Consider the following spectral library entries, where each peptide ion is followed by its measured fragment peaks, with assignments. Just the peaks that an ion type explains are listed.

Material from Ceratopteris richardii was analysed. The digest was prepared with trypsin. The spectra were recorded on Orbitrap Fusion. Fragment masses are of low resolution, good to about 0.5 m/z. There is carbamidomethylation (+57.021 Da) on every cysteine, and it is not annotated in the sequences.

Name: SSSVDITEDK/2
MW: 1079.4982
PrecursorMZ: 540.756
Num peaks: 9
444.94 20 y8-H2O^2
476.34 9 b5
492.29 17 y4
531.90 100 precursor-H2O^2
690.33 5 b7
720.37 22 y6
721.37 4 y6 iso1
906.54 32 y8
907.36 10 y8 iso1
How sure: almost certain, 99%

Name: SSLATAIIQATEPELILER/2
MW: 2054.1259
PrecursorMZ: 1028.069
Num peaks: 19
417.24 16 y3
644.29 12 b7
869.51 100 y7
870.45 34 y7 iso1
956.59 22 b10
957.66 12 b10 iso1
998.46 33 y8
999.40 24 y8 iso1
1057.58 13 b11
1099.65 40 y9
1170.60 59 y10
1171.66 12 y10 iso1
1186.56 14 b12
1283.70 10 b13
1298.70 51 y11
1411.77 32 y12
1524.97 14 y13
1595.98 11 y14
1638.83 10 b16
How sure: almost certain, 99%

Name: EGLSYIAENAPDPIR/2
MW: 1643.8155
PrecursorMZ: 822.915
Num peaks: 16
385.22 26 y3
597.32 100 y5
598.25 41 y5 iso1
645.30 26 b6-H2O
663.44 31 b6
664.46 37 y12-H2O^2
668.47 48 y6
782.47 43 y7
911.51 62 y8
912.59 24 y8 iso1
982.52 84 y9
1030.45 23 b10-H2O
1031.46 44 b10-NH3
1048.53 66 b10
1049.48 50 b10 iso1
1095.57 57 y10
How sure: almost certain, 99%